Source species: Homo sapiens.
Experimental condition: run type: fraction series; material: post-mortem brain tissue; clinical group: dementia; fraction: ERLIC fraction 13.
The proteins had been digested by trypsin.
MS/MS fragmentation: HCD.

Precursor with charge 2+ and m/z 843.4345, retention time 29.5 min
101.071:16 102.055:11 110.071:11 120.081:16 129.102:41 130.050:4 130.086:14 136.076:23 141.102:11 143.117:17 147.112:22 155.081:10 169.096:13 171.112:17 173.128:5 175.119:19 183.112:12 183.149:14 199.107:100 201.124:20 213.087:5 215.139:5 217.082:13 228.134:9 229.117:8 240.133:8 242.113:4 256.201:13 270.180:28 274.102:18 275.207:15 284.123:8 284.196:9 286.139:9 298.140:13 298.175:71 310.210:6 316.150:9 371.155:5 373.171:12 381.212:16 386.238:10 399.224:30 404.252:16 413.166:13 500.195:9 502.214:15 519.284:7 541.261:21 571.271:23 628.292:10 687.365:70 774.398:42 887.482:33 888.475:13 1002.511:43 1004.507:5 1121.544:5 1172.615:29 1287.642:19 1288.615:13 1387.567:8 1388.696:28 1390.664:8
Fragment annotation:
102.055: Imm-E
129.102: y1-H2O
130.086: y1-NH3
147.112: y1
275.207: y2
284.123: PAD internal
286.139: GLD internal
298.140: DLS-H2O internal
298.175: LSP internal
316.150: DLS internal
371.155: SPAD internal
373.171: DEK internal
386.238: y3-H2O
399.224: GLDL internal
404.252: y3
413.166: PADE internal
541.261: PADEK internal
687.365: y6
774.398: y7
887.482: y8
1002.511: y9
1172.615: y11
Candidate: (carb)-GVVTNGLDLSPADEKK
Certainty: 90%
Runners-up: -
Modified residues: carbamylation on the N-terminus
Calculated mass: 1684.8632 Da
Share of listed intensity explained: 47%
Cleavages seen: 8 of 15
From protein: Neurofilament medium polypeptide (NEFM, P07197)
Species: Homo sapiens
Measured neutral mass: 1684.854 Da